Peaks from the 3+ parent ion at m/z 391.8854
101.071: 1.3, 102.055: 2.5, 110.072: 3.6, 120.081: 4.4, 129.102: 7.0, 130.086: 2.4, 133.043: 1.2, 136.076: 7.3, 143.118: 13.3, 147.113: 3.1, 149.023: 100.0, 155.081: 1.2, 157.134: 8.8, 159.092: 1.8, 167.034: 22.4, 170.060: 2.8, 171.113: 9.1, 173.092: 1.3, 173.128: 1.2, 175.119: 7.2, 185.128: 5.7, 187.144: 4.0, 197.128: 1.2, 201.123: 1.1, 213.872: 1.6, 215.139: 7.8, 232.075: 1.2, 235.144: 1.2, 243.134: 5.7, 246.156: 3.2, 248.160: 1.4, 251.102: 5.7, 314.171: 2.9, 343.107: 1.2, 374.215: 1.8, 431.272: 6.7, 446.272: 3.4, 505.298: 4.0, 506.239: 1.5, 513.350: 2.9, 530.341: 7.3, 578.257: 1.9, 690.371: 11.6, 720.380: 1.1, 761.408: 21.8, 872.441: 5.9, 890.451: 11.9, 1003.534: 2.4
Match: VALEAC(cam)VK(cam)AR
Confidence: 0.90
Mods: carbamidomethylation on C6 and carbamidomethylation on K8; Theoretical neutral mass: 1172.6336 Da; Error: +0.7 ppm; Intensity explained: 32%; Bond coverage: 8 of 9; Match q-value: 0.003; Order not fixed by the main ion series: V1-A2
Matched peaks:
- 102.055: Imm-E
- 133.043: Imm-C(cam)
- 143.118: a2
- 171.113: b2
- 175.119: y1
- 246.156: y2
- 314.171: internal ALE
- 431.272: y3
- 530.341: y4
- 690.371: y5
- 761.408: y6
- 872.441: y7-H2O
- 890.451: y7
- 1003.534: y8

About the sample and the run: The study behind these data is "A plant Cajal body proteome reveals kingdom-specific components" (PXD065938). Source organism: Nicotiana benthamiana. Recorded for this sample: material: leaf; extract: streptavidin-enriched biotinylated proteins; treatment: biotin labelling; method: Q Exactive HF, top7; pooled peak list. Peptides were generated by digestion with trypsin. These are deconvoluted peaks, so an ion of higher charge, the precursor included, can appear at its 1+ m/z.